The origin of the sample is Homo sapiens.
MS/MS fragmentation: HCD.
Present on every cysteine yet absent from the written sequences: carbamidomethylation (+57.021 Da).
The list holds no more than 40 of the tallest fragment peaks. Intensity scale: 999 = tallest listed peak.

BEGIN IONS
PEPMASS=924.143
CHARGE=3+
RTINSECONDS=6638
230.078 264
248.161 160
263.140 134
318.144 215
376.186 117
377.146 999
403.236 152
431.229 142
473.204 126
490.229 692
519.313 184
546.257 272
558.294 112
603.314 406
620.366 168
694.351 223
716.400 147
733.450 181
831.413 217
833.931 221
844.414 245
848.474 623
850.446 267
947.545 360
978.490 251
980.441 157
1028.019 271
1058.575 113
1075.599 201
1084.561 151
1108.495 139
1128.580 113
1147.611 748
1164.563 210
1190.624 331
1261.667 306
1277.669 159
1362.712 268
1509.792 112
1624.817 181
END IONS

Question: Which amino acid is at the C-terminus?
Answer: K (lysine).

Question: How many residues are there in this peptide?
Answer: Residue count: 25.

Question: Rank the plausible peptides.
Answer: NDFLILPGYIDFTADQVDLTSALTK - very strong

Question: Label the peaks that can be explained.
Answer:
b2: 230.078
y2: 248.161
internal PGY: 318.144
internal DFL: 376.186
b3: 377.146
internal LPGY: 431.229
b4-NH3: 473.204
b4: 490.229
y5: 519.313
internal PGYID: 546.257
b5: 603.314
y6: 620.366
b6: 716.400
y7: 733.450
y8: 848.474
y9: 947.545
y19++: 1028.019
y10-NH3: 1058.575
y10: 1075.599
y20++: 1084.561
y11: 1190.624
b11: 1261.667
y13: 1362.712
y15: 1624.817

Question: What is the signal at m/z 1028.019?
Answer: m/z 1028.019 is identified as y19++, representing the last 19 residues (PGYIDFTADQVDLTSALTK), charge 2+.

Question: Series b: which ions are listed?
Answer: b2, b3, b4, b5, b6 and b11.